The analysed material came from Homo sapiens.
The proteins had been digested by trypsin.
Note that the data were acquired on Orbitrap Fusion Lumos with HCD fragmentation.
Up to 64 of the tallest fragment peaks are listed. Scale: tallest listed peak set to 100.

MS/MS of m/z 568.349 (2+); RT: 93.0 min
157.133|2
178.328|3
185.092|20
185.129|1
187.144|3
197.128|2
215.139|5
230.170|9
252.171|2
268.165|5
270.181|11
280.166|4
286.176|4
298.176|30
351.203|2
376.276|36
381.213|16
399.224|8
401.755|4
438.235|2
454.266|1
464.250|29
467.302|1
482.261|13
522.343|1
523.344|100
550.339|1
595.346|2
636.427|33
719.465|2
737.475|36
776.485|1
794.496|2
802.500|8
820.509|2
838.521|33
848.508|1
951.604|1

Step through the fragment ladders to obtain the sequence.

Neutral mass 1134.683 Da (precursor m/z 568.349, 2+).

The y series is read from the C-terminus and starts from water plus a proton (19.018):
y1 376.276: +357.258 = K(+229.16)
y2 523.344: +147.068 = F
y3 636.427: +113.083 = L/I
y4 737.475: +101.048 = T
y5 838.521: +101.046 = T
y6 951.604: +113.083 = L/I
Last y ion to MH+: 184.09 = maybe P + S; order not shown

Starting from a proton (1.007), the b series reads from the N-terminus:
b2 185.092: +184.085 = maybe P + S; order not shown
b3 298.176: +113.084 = L/I
b4 399.224: +101.048 = T

These steps get as far as <gap 184.085>LTTLFK(+229.16), leaving the gaps open. Each L may be isoleucine.

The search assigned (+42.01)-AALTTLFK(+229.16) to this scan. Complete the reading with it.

- (+42.01)-AA: calculated 184.085, observed 184.085
Total: 1134.685 Da calculated, 1134.683 Da from the precursor.

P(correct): 99%
Assignments: 157.13 AL-CO internal, 185.09 b(2), 185.13 AL internal, 187.14 LT-CO internal, 197.13 LT-H2O internal, 215.14 LT internal, 230.17 cleaved tag, 268.17 ALT-H2O internal, 270.18 a(3), 280.17 b(3)-H2O, 286.18 ALT internal, 298.18 b(3), 376.28 y(1), 381.21 b(4)-H2O, 399.22 b(4), 467.30 y(6)-H2O++, 482.26 b(5)-H2O, 523.34 y(2), 595.35 b(6)-H2O, 636.43 y(3), 719.47 y(4)-H2O, 737.48 y(4), 820.51 y(5)-H2O, 838.52 y(5), 951.60 y(6)